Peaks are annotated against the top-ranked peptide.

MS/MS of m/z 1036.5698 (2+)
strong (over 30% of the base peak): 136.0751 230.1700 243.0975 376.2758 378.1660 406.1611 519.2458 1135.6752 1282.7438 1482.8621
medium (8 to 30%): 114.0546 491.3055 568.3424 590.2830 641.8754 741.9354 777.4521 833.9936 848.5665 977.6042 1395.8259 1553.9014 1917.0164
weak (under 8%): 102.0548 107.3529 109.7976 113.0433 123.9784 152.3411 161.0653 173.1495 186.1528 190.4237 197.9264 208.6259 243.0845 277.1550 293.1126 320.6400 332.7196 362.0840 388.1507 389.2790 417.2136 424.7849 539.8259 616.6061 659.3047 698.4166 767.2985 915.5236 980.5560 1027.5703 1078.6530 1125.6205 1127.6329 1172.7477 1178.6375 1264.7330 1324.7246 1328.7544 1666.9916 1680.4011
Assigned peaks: 376.2758 -> y1 +K(+229.16) | 491.3055 -> y2 +D | 848.5665 -> y3 +K(+229.16) | 977.6042 -> y4 +E | 1078.6530 -> y5 +T | 1135.6752 -> y6 +G | 1282.7438 -> y7 +F | 641.8754 -> y7(2+) | 1395.8259 -> y8 +I | 698.4166 -> y8(2+) | 1482.8621 -> y9 +S | 741.9354 -> y9(2+) | 1553.9014 -> y10 +A | 777.4521 -> y10(2+) | 1666.9916 -> y11 +L | 833.9936 -> y11(2+) | 915.5236 -> y12(2+) +Y | 114.0546 -> b1 +(+42.01)-A | 243.0975 -> b2 +E | 406.1611 -> b3 +Y | 519.2458 -> b4 +L | 590.2830 -> b5 +A | 1264.7330 -> y7-H2O | 388.1507 -> b3-H2O | 659.3047 -> b6-H2O | 378.1660 -> a3 | 1027.5703 -> precursor-H2O(2+) | 277.1550 -> int. YL | 293.1126 -> int. EY | 102.0548 -> imm. E | 136.0751 -> imm. Y | 230.1700 -> cleaved tag
Interpretation: (+42.01)-AEYLASIFGTEK(+229.16)DK(+229.16)
Chance of being right: 99%
Theoretical neutral mass: 2071.1243 Da
Precursor error: +0.4 ppm
Explained intensity: 85%
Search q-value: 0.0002
Neutral mass: 2071.125 Da
Order not shown by the fragments: none

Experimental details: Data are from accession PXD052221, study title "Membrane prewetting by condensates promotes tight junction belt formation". Species: Canis lupus familiaris. Experimental condition: strain: MDCK-II. Peptides were generated by digestion with trypsin. The experiment used Orbitrap Fusion Lumos as its mass spectrometer.